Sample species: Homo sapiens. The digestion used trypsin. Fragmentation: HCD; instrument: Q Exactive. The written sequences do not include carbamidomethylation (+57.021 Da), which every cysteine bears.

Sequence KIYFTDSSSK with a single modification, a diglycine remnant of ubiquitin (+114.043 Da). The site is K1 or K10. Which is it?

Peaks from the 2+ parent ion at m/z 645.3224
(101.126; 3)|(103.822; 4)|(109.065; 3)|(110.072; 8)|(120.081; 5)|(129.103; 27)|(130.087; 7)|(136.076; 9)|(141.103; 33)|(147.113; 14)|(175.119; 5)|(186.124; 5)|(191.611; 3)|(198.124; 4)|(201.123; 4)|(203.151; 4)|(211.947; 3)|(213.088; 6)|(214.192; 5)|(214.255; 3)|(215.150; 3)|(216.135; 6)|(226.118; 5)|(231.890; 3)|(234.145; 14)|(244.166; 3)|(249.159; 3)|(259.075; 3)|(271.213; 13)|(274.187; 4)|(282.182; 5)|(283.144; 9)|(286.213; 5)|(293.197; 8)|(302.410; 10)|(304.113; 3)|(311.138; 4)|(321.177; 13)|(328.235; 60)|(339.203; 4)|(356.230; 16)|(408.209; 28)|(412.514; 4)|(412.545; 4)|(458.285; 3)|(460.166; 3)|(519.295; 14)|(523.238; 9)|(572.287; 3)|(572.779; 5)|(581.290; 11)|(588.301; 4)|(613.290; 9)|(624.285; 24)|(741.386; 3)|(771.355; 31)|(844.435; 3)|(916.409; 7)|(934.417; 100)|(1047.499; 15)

The site of modification is K1; the peptide is K[+114.0429]IYFTDSSSK. A modification at K1 accounts for y4 at 408.209, y7 at 771.355 and y8 at 934.417, whereas one at K10 does not.

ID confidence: 99%
Labelled peaks: y8 at 934.42, a2 at 328.24, y7 at 771.36, y4 at 408.21, y1-H2O at 129.10, y6 at 624.29, b2 at 356.23, y9 at 1047.50, y2 at 234.15, b3 at 519.30, y1 at 147.11, y3 at 321.18, immonium Y at 136.08, y5 at 523.24, int. YF-CO at 283.14, y8-H2O at 916.41, y1-NH3 at 130.09, y2-H2O at 216.14, immonium F at 120.08, b2-NH3 at 339.20, int. YF at 311.14, a1 at 215.15, int. TDS at 304.11